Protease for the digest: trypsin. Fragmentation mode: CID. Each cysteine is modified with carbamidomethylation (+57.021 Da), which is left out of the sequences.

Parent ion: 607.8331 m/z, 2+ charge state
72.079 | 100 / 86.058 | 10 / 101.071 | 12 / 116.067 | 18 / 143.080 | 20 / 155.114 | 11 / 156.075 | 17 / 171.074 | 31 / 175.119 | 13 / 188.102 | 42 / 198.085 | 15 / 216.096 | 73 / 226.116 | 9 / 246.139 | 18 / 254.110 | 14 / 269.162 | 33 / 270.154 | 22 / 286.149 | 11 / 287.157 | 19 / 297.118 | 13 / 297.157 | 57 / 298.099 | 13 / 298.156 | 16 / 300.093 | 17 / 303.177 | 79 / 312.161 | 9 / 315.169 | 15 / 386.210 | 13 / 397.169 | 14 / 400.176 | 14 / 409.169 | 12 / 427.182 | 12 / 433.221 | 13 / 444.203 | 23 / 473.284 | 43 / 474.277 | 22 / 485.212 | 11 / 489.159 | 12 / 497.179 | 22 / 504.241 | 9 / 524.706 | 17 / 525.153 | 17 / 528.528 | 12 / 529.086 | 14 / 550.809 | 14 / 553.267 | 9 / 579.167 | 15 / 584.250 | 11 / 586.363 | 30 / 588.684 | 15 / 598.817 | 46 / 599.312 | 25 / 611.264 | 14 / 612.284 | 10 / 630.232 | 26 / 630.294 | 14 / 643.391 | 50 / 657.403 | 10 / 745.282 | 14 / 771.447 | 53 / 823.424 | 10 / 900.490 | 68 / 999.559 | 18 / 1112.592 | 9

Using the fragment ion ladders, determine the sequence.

With a charge of 2+, the precursor at m/z 607.8331 amounts to 1213.652 Da as a neutral molecule.

y ions in order from the C-terminus, measured from water plus a proton (19.018):
y1 175.119: +156.101 = R
y2 303.177: +128.058 = Q
y4 473.284: +170.107 = a gap (could be A + V, or G + L/I, in either order)
y5 586.363: +113.079 = L/I
y6 643.391: +57.028 = G
y7 771.447: +128.056 = Q
y8 900.490: +129.043 = E
y9 999.559: +99.069 = V
MH+ - last y ion: 215.10 = a gap (could be N + T, or Q + S, in either order)

b ladder from the N-terminus, baseline proton = 1.007:
b2 216.096: +215.089 = a gap (could be N + T, or Q + S, in either order)
b3 315.169: +99.073 = V
b4 444.203: +129.034 = E

Sequence with mass gaps: [gap 215.089]VEQGL[gap 170.107]QR. I and L are not distinguished.

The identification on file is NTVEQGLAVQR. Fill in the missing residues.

215.089: NT, 215.091 by calculation
170.107: AV, 170.106 by calculation
Its calculated mass is 1213.641 Da, and the precursor gives 1213.652.

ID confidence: 99%
Ion assignments: immonium V 72.08; immonium Q 101.07; y1 175.12; a2 188.10; b2-H2O 198.09; b2 216.10; y2-NH3 286.15; b3-H2O 297.16; y2 303.18; b3 315.17; b4-NH3 427.18; b4 444.20; y4 473.28; y10++ 550.81; y5 586.36; p-H2O++ 598.82; p-NH3++ 599.31; y6 643.39; y7 771.45; y8 900.49; y9 999.56